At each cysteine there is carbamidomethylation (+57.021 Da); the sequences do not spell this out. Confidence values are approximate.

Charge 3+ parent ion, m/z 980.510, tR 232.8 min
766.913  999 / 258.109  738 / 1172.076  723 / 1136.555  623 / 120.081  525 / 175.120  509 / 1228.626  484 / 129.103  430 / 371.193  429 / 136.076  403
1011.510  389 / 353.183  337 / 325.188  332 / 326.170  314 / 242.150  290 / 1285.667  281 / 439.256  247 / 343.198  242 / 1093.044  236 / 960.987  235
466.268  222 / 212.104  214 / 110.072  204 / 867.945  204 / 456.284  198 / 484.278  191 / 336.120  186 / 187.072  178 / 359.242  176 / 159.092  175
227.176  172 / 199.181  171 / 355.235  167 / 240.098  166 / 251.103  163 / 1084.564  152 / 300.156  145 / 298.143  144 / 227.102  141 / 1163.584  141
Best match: EGALLLASYTWSDAAAAFAGLSREEALR
Reliability: 90%
Close rivals: none
PTMs: none
Molecular formula: C131H203N35O42
Matched intensity: 76%
From protein: L-amino-acid oxidase (IL4I1, Q96RQ9)
Location: 390-417
Organism: Homo sapiens
Order taken from the database: E1-G2, S12-D13, A14-E25, A26-L27
Interpreted peaks:
766.913  999 = y15++ / 258.109  738 = b3 / 1172.076  723 = y22++ / 1136.555  623 = y21++ / 120.081  525 = imm F / 175.120  509 = y1 / 1228.626  484 = y23++ / 129.103  430 = unassigned / 371.193  429 = b4 / 136.076  403 = imm Y
1011.510  389 = y19++ / 353.183  337 = b4-H2O / 325.188  332 = unassigned / 326.170  314 = unassigned / 242.150  290 = int. GAL / 1285.667  281 = unassigned / 439.256  247 = unassigned / 343.198  242 = a4 / 1093.044  236 = y20++ / 960.987  235 = y18++
466.268  222 = b5-H2O / 212.104  214 = unassigned / 110.072  204 = unassigned / 867.945  204 = y17++ / 456.284  198 = a5 / 484.278  191 = b5 / 336.120  186 = unassigned / 187.072  178 = b2 / 359.242  176 = y3 / 159.092  175 = imm W
227.176  172 = int. LL / 199.181  171 = int. LL-CO / 355.235  167 = int. GALL / 240.098  166 = b3-H2O / 251.103  163 = int. SY / 1084.564  152 = unassigned / 300.156  145 = unassigned / 298.143  144 = unassigned / 227.102  141 = unassigned / 1163.584  141 = unassigned

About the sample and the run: Sample species: Homo sapiens. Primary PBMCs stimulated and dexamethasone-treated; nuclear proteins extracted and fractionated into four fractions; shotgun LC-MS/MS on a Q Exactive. Sample conditions: material: peripheral blood mononuclear cells; treatment: inflammatory stimulation plus dexamethasone; extract: nuclear proteins; method: Q Exactive LC-MS/MS. Proteins were cut into peptides with trypsin. The fragments were produced by HCD.